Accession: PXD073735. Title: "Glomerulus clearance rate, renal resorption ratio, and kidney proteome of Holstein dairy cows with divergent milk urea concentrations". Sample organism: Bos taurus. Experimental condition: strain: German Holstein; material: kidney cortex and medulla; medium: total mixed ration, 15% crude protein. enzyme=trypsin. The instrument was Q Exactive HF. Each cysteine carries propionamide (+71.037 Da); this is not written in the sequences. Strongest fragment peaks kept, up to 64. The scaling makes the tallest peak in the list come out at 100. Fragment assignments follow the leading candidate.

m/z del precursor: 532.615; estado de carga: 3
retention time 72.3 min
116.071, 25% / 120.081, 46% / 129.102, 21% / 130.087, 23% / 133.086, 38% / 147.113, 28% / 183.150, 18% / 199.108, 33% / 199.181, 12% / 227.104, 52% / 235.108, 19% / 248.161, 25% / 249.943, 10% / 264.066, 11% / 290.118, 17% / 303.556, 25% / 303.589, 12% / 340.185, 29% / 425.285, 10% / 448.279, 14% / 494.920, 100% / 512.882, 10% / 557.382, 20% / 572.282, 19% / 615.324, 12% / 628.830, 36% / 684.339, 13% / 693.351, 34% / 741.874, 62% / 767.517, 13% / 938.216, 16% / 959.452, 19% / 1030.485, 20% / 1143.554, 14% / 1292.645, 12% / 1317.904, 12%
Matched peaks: y1 147.113; y2 248.161; y4 448.279; y9 959.452; y10 1030.485; y11 1143.554; y11^2 572.282; y12^2 628.830; y13^2 693.351; y14^2 741.874; y14^3 494.920; b3 340.185; y1-18 129.102; y1-17 130.087; y2-17^2 116.071; y13-18^2 684.339; a2 183.150; int. PE-28 199.108; int. PE 227.104
Plausible peptides:
1. IPELLASGMVDSLTK plus a sodium ion in place of a proton (+21.982 Da), site not determined: 90%
Protein: Leukocyte elastase inhibitor (SERPINB1, Q1JPB0) | Position in protein: 143-157 | Protein's organism: Bos taurus